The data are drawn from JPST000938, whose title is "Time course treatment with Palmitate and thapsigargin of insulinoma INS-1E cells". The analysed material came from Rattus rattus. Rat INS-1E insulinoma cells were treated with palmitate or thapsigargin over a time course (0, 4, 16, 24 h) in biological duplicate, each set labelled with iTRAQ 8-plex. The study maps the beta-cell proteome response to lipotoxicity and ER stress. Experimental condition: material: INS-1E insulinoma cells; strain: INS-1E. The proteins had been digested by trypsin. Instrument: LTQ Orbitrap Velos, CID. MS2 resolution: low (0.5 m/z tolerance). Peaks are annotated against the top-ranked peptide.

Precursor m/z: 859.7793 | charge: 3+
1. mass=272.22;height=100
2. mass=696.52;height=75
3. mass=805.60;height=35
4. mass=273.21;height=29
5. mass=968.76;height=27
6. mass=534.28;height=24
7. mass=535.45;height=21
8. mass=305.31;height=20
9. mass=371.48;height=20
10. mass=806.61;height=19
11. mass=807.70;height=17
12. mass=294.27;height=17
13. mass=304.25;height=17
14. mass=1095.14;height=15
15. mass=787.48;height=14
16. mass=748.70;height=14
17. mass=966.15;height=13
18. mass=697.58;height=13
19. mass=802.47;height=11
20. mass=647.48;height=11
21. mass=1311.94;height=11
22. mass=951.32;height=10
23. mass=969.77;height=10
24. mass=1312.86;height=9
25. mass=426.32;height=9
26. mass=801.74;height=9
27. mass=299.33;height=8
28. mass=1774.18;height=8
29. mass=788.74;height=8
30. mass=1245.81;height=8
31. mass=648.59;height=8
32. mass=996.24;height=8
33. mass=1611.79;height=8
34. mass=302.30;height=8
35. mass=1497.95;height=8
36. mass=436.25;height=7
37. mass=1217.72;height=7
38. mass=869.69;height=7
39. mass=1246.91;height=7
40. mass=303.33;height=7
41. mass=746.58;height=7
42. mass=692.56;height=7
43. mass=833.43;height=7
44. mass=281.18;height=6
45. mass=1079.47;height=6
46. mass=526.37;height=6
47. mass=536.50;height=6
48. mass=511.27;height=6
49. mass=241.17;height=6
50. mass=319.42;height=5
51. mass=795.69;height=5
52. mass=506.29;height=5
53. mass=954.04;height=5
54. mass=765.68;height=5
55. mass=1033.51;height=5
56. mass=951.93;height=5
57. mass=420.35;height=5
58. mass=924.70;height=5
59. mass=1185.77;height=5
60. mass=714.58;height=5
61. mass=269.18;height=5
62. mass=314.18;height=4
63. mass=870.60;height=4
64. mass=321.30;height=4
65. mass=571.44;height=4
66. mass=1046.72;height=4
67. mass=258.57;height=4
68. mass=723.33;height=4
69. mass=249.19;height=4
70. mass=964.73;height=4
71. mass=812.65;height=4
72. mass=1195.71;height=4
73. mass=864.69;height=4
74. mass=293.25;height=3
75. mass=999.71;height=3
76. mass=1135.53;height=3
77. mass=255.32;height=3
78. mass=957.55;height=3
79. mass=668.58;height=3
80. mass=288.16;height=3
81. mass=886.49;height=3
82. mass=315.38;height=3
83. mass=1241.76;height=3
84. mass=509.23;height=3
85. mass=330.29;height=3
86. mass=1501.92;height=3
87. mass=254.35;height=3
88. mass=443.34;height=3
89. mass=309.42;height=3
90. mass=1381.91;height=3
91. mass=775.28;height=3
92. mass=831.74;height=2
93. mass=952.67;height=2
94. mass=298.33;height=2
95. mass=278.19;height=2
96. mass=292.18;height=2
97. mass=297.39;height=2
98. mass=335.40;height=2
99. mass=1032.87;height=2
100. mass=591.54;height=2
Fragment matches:
y2-H2O	254.35
y2-NH3	255.32
y2	272.22
y3	371.48
b1	420.35
y4	534.28
y5	647.48
a3	668.58
b3	696.52
b3+i	697.58
y6	748.70
y7-H2O	787.48
y7	805.60
y7+i	806.61
b14²⁺	966.15
y8	968.76
y8+i	969.77
b16-H2O²⁺	1095.14
y11	1311.94
y11+i	1312.86
b9	1381.91
Top hit: (+304.21)-DLYPLM(+15.99)NVDDLYGTLYVPR
Confidence in the match: very high, 99%
Modified residues: an iTRAQ 8-plex tag on the N-terminus and oxidation on M6
Calculated mass: 2576.3139 Da
Precursor error: +0.8 ppm
Share of listed intensity explained: 47%
Protein: Sarcosine dehydrogenase, mitochondrial (Sardh, Q64380)
Protein positions: 190-208
Order taken from the database: L2-Y3, P4-V8, D10-L11, P18-R19